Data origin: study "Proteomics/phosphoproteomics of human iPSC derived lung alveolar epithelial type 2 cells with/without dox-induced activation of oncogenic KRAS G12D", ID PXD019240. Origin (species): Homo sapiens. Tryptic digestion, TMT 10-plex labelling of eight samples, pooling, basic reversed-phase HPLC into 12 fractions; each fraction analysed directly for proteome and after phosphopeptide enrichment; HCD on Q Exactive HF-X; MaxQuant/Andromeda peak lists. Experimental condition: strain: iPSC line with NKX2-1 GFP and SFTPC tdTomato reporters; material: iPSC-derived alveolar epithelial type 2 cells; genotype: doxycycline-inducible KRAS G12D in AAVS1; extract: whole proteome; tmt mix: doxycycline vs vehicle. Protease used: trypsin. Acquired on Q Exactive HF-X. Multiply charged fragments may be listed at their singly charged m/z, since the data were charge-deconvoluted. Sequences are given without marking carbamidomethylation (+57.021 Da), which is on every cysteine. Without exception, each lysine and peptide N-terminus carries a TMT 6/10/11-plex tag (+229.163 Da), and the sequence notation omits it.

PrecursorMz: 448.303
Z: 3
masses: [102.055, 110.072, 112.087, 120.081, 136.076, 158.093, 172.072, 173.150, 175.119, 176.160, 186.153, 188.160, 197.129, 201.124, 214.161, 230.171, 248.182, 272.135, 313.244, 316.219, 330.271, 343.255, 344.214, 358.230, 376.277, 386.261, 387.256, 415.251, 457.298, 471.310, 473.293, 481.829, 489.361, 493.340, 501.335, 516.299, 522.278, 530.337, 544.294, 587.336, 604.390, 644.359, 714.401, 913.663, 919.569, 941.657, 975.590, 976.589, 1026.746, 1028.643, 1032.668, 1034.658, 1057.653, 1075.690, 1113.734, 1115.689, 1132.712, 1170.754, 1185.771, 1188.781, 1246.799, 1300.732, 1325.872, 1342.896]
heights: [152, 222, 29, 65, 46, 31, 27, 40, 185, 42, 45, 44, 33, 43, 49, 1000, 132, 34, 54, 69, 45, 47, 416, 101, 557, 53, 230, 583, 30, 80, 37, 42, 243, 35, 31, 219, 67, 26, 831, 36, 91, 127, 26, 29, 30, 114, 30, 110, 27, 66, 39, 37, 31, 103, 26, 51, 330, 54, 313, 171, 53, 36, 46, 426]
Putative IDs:
#1 QIIKLNR (45%)
#2 QIIRNIK (45%)
The fragments do not clearly separate these candidates.
Observed mass: 1341.887 Da
Peak labels (top candidate):
175.119 y1
493.340 y6++
358.230 b1
471.310 b2
941.657 b4
158.093 y1-NH3
272.135 y2-NH3
913.663 a4
1342.896 parent
112.087 imm(R-NH3)
230.171 intact tag